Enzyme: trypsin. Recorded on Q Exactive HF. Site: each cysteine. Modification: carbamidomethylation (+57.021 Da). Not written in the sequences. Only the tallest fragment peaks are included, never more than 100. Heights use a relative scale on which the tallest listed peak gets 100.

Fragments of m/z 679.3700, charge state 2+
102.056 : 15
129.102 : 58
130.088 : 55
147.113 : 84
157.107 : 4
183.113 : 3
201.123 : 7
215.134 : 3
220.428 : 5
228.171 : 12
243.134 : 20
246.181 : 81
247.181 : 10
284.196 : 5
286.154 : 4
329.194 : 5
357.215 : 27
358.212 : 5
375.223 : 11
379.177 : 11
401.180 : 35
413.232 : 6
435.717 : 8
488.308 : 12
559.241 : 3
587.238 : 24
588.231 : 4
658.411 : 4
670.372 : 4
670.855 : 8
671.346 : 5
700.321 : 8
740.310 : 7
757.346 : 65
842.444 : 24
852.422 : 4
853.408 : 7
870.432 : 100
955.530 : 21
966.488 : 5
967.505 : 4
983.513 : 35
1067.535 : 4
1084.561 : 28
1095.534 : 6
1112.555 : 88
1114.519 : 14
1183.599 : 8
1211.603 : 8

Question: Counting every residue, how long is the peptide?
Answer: 12 residues long.

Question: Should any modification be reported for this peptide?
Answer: No, none.

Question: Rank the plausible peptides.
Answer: REDGEIGLLEVK
Est. probability: 0.99

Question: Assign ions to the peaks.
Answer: 102.056 = imm. E, 129.102 = y1-H2O+, 130.088 = y1-NH3+, 147.113 = y1+, 228.171 = y2-H2O+, 243.134 = internal EI, 246.181 = y2+, 284.196 = internal IGL, 286.154 = b2+, 357.215 = y3-H2O+, 375.223 = y3+, 379.177 = b7++, 401.180 = b3+, 435.717 = b8++, 488.308 = y4+, 587.238 = b5+, 658.411 = y6+, 670.372 = prec-H2O++, 670.855 = prec-NH3++, 700.321 = b6+, 740.310 = b7-NH3+, 757.346 = b7+, 852.422 = b8-H2O+, 853.408 = b8-NH3+, 870.432 = b8+, 966.488 = b9-NH3+, 983.513 = b9+, 1084.561 = a10+, 1095.534 = b10-NH3+, 1112.555 = b10+

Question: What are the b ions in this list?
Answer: b2, b3, b5, b6, b7, b8, b9 and b10.